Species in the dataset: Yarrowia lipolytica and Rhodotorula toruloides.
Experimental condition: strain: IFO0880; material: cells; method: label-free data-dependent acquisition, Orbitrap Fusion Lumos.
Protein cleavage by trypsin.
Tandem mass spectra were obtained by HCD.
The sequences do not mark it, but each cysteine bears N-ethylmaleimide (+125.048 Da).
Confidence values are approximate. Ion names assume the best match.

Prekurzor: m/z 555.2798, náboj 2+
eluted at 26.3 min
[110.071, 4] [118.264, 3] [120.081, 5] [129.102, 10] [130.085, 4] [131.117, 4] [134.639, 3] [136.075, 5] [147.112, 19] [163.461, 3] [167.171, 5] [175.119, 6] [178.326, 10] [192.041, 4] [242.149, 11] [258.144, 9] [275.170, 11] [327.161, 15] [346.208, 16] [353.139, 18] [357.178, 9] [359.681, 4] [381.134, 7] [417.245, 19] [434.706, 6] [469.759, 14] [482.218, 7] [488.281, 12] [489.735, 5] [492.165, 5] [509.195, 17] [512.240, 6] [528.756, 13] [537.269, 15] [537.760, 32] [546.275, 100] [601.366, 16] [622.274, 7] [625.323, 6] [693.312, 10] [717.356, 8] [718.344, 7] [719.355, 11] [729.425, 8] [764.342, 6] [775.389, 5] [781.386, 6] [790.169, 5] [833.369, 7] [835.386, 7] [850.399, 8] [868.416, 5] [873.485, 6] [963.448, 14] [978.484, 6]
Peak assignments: 147.112 = y(1), 275.170 = y(2), 346.208 = y(3), 417.245 = y(4), 488.281 = y(5), 601.366 = y(6), 729.425 = y(7), 868.416 = y(8), 434.706 = y(8) 2+, 242.149 = b(2), 381.134 = b(3), 509.195 = b(4), 622.274 = b(5), 693.312 = b(6), 764.342 = b(7), 835.386 = b(8), 963.448 = b(9), 129.102 = y(1)-H2O, 130.085 = y(1)-NH3, 258.144 = y(2)-NH3, 850.399 = y(8)-H2O, 489.735 = y(9)-H2O 2+, 492.165 = b(4)-NH3, 353.139 = a(3), 546.275 = p-H2O 2+
Leading candidate: IQDQLAAAQK and an aluminium ion in place of three protons (+23.958 Da), position not fixed by the fragments (confidence 90%)